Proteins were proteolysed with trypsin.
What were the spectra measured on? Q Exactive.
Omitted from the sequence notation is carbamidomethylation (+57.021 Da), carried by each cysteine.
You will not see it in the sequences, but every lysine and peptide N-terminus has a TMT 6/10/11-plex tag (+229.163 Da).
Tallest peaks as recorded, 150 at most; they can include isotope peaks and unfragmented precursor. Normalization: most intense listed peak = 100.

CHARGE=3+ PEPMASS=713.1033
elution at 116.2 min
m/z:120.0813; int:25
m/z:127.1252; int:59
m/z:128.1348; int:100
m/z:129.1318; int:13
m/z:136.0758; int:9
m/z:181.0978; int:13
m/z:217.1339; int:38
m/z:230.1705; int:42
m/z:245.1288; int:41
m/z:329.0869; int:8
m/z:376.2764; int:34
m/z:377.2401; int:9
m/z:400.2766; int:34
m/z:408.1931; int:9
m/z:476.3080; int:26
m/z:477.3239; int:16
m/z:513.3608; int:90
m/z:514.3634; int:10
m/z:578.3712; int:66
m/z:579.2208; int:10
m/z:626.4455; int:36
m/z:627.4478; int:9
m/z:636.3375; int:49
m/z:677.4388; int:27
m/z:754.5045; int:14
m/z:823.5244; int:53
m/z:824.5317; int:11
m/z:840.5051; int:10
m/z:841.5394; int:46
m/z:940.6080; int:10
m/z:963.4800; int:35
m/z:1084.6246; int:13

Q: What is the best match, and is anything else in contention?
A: {"GIIIQSVLPFYVTTK": 0.99}

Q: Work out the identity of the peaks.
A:
376.2764	y1 +K
477.3239	y2 +T
578.3712	y3 +T
677.4388	y4 +V
840.5051	y5 +Y
1084.6246	y7 +PF
400.2766	b2 +GI
513.3608	b3 +I
626.4455	b4 +I
754.5045	b5 +Q
841.5394	b6 +S
940.6080	b7 +V
823.5244	b6-H2O
217.1339	int PF-CO
245.1288	int PF
408.1931	int PFY
120.0813	imm F
136.0758	imm Y
230.1705	intact tag
127.1252	reporter
128.1348	reporter
129.1318	reporter
514.3634	b3 iso1
627.4478	b4 iso1
824.5317	b6-H2O iso1

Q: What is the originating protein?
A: Very-long-chain 3-oxoacyl-CoA reductase-B (hsd17b12b, Q6QA33), residues 222 to 236.

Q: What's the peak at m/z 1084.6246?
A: Identity of m/z 1084.6246: y7 - the last 7 residues (PFYVTTK), charge 1+.

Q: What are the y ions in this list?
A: y1, y2, y3, y4, y5 and y7.

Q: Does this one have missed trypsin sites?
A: None present.